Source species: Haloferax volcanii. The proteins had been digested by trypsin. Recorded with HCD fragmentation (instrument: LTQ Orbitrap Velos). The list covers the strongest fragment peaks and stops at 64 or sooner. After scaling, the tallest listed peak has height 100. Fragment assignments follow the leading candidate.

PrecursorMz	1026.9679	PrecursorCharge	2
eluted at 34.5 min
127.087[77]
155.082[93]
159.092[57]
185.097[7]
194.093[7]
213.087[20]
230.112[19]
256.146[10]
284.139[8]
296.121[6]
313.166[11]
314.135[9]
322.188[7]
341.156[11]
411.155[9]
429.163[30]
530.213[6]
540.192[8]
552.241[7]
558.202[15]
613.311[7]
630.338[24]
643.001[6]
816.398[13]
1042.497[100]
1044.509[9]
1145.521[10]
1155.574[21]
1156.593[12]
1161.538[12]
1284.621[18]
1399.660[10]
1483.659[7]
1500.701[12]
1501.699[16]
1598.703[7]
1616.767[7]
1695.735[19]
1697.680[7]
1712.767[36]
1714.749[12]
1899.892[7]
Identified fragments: y2 at 230.112, y5 at 630.338, y7 at 816.398, y9 at 1042.497, y10 at 1155.574, y11 at 1284.621, y12 at 1399.660, y13 at 1500.701, y15 at 1712.767, b2 at 155.082, b3 at 341.156, y2-NH3 at 213.087, y5-NH3 at 613.311, y13-NH3 at 1483.659, y14-NH3 at 1598.703, y15-NH3 at 1695.735, a2 at 127.087, a3 at 313.166, internal-PW-CO at 256.146, internal-PW at 284.139, internal-PDT-H2O at 296.121, internal-PDT at 314.135, internal-PDTD at 429.163, internal-PDTDE at 558.202, Imm-W at 159.092, y13 isotope at 1501.699
Ranked matches:
* GPWPDTDELPEADRPFPN: 0.99
Monoisotopic mass: 2051.9225 Da
Share of listed intensity explained: 83%
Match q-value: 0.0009
Measured neutral mass: 2051.921 Da
Order not shown by the fragments: G1-P2, P4-D5, P10-E11, A12-D13, R14-F16, P17-N18